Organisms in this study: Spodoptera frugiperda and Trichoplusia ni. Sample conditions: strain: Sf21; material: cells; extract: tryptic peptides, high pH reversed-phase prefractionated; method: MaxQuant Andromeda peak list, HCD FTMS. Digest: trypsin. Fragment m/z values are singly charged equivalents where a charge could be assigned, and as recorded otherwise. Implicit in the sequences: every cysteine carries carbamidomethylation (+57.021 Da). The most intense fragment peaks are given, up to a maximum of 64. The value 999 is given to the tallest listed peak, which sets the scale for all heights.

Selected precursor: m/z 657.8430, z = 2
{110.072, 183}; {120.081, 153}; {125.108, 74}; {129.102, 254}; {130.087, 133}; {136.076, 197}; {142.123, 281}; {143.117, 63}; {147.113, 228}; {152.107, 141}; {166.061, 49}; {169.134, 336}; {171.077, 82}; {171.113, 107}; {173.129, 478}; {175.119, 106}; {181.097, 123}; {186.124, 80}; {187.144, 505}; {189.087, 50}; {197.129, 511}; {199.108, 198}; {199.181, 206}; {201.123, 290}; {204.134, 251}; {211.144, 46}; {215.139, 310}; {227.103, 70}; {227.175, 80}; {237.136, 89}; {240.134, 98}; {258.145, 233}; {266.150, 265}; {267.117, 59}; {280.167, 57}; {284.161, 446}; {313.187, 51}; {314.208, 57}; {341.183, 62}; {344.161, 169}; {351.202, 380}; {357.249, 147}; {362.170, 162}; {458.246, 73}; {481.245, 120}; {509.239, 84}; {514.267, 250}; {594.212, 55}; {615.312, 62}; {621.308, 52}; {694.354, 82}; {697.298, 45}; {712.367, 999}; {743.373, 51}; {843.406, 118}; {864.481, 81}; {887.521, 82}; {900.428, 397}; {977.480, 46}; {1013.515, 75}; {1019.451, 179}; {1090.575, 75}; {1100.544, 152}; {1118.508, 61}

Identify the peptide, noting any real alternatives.
LTSLGMPTYFGK
Estimated confidence: near certain, 99%

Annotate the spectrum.
* 147.113 = y1
* 204.134 = y2
* 351.202 = y3
* 514.267 = y4
* 615.312 = y5
* 712.367 = y6
* 843.406 = y7
* 900.428 = y8
* 1013.515 = y9
* 1100.544 = y10
* 215.139 = b2
* 129.102 = y1-18
* 130.087 = y1-17
* 186.124 = y2-18
* 694.354 = y6-18
* 197.129 = b2-18
* 284.161 = b3-18
* 187.144 = a2
* 143.117 = int(LG-28)
* 171.077 = int(TS-18)
* 171.113 = int(LG)
* 173.129 = int(SL-28)
* 181.097 = int(PT-18)
* 189.087 = int(TS)
* 199.108 = int(PT)
* 201.123 = int(SL)
* 240.134 = int(SLG-18)
* 258.145 = int(SLG)
* 344.161 = int(PTY-18)
* 362.170 = int(PTY)
* 509.239 = int(PTYF)
* 120.081 = imm(F)
* 136.076 = imm(Y)

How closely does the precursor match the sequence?
Theoretical m/z = 657.8418, thus error = +1.9 ppm.

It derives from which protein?
non-specific serine/threonine protein kinase (LOC118271889, A0A9R0ET48, Spodoptera frugiperda), residues 106 to 117; number of other genes with the same peptide: 1.

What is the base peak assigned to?
Ion y6 is the peak at m/z 712.367: the last 6 residues (PTYFGK), charge 1+.

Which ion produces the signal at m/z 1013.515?
m/z 1013.515 = y9; the last 9 residues (LGMPTYFGK), charge 1+.